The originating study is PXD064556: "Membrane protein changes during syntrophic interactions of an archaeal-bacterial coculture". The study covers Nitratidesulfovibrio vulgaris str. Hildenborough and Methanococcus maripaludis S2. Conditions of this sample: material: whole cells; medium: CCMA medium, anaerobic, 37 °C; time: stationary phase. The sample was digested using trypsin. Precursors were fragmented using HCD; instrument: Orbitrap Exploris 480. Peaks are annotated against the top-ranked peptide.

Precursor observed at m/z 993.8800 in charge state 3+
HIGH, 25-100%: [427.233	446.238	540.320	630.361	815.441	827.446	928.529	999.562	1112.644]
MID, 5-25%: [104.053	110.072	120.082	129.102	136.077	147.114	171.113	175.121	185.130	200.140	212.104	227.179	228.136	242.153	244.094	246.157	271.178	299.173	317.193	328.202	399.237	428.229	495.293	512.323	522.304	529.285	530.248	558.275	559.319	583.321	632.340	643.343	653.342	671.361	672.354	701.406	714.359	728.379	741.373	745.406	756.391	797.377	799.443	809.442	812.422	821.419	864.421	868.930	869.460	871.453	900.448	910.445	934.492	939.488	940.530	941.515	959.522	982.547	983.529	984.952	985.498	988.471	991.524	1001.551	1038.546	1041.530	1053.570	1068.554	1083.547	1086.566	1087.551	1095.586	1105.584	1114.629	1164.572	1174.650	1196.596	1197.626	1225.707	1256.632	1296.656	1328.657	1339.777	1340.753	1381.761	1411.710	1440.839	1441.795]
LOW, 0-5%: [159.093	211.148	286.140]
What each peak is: {"175.12": "y1", "246.16": "y2", "317.19": "y3", "446.24": "y4", "559.32": "y5", "630.36": "y6", "701.41": "y7", "815.44": "y8", "928.53": "y9", "999.56": "y10", "1112.64": "y11", "1225.71": "y12", "1339.78": "y13", "1440.84": "y14", "299.17": "b4", "427.23": "b6", "540.32": "b7", "671.36": "b8", "728.38": "b9", "827.45": "b10", "940.53": "b11", "1411.71": "b16", "428.23": "y4-H2O", "982.55": "y10-NH3", "869.46": "y17-NH3^2", "983.53": "y19-NH3^2", "1068.55": "y21-NH3^2", "522.30": "b7-H2O", "653.34": "b8-H2O", "809.44": "b10-H2O", "271.18": "a4", "399.24": "a6", "512.32": "a7", "171.11": "GI internal", "185.13": "AI internal", "200.14": "NL-CO internal", "227.18": "LL internal", "228.14": "NL internal", "242.15": "IGA internal", "244.09": "DQ internal", "286.14": "IGD internal", "104.05": "immonium M"}
Hits:
* AGGIGAIMGVIGDIADQTNLLALNAAIEAAR [confident]
Mods: none | Elemental formula: C128H219N37O42S | Calculated monoisotopic mass: 2978.5859 Da | Precursor mass error: +10.8 ppm | Intensity explained: 65% | Bonds covered: 22 of 30 | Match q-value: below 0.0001 | Protein match: Methyl-accepting chemotaxis protein (DVU_0094, Q72FW9) | Protein positions: 546-576